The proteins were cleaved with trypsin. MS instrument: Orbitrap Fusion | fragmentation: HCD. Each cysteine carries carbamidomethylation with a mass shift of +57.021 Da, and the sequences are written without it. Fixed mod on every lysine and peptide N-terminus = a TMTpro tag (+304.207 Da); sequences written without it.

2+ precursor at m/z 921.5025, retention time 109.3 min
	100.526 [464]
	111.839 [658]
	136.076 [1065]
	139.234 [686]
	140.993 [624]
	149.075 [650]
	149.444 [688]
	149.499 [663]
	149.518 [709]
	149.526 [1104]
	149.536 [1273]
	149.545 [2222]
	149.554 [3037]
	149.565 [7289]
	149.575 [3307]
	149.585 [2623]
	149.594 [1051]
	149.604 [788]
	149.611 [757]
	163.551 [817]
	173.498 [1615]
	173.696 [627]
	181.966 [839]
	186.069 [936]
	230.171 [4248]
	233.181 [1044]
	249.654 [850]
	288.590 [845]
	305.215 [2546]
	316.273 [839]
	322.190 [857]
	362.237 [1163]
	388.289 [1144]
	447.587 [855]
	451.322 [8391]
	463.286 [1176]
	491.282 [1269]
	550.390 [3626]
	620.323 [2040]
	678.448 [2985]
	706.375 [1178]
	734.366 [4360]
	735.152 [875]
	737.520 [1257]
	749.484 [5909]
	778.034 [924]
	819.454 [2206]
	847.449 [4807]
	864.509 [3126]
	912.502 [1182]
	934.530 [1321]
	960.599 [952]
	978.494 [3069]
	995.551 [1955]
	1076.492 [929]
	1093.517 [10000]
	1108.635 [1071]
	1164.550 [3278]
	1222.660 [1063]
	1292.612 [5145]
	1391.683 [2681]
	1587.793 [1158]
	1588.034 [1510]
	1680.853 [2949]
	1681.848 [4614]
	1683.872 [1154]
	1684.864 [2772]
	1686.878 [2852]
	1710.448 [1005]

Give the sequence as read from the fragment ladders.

Precursor m/z 921.5025, charge 2+, neutral mass 1840.990 Da.

y series (read from the C-terminus; start 19.018, water plus a proton):
y1 451.322: +432.304 = K(+304.21)
y2 550.390: +99.068 = V
y3 678.448: +128.058 = Q
y4 749.484: +71.036 = A
y5 864.509: +115.025 = D
y6 995.551: +131.042 = M
y7 1108.635: +113.084 = L/I
Last y ion to whole peptide (MH+): 733.36 = an unassigned stretch

b ladder, read from the N-terminal end, beginning with a proton (1.007):
b1 362.237: +361.230 = G with the terminal +304.21
b2 491.282: +129.045 = E
b3 620.323: +129.041 = E
b4 734.366: +114.043 = N
b5 847.449: +113.083 = L/I
b6 978.494: +131.045 = M
b7 1093.517: +115.023 = D
b8 1164.550: +71.033 = A
b9 1292.612: +128.062 = Q
b10 1391.683: +99.071 = V
The last b ion falls 432.30 short of MH+ minus water, which corresponds to K(+304.21)

GEENLMDAQVK matches; calculated mass 1840.985 Da. Telling L from I takes more than these masses.

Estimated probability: 99%
Annotated peaks: 1093.517 b7; 451.322 y1; 749.484 y4; 1292.612 b9; 847.449 b5; 734.366 b4; 550.390 y2; 1164.550 b8; 864.509 y5; 978.494 b6; 678.448 y3; 1391.683 b10; 305.215 cleaved tag; 819.454 a5; 620.323 b3; 995.551 y6; 491.282 b2; 912.502 parent-H2O++; 706.375 a4; 463.286 a2; 362.237 b1; 1108.635 y7; 1076.492 b7-NH3